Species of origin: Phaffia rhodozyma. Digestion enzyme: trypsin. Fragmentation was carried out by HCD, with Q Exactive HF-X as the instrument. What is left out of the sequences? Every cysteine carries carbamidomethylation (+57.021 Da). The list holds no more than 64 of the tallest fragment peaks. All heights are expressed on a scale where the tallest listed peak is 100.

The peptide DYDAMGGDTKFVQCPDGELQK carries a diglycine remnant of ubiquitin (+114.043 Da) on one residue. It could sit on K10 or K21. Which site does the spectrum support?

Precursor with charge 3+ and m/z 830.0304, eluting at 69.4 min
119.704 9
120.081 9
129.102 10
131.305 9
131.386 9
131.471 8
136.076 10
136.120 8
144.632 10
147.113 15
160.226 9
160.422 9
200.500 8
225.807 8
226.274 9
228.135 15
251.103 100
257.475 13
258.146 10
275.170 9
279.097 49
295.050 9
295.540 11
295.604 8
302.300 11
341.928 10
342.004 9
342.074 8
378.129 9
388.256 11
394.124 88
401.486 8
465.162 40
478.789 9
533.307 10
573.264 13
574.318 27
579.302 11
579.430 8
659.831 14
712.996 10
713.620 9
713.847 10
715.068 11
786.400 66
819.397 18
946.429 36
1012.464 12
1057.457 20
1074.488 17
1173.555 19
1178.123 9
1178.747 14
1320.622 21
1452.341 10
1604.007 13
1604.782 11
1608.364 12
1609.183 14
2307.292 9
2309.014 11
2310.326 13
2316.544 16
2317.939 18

K10 bears the modification, and the peptide is DYDAMGGDTK[+114.0429]FVQCPDGELQK. Compatible with y5 at 574.318, y7 at 786.400 and y8 at 946.429: K10. Not compatible: K21.

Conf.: 0.99
Ions assigned: 251.103: a2, 394.124: b3, 786.400: y7, 279.097: b2, 465.162: b4, 946.429: y8, 574.318: y5, 1320.622: y11, 1057.457: y9-NH3, 1173.555: y10, 1074.488: y9, 147.113: y1, 228.135: int VQ, 1012.464: y17++, 388.256: y3, 258.146: y2-NH3, 129.102: y1-H2O, 136.076: immonium Y, 120.081: immonium F, 275.170: y2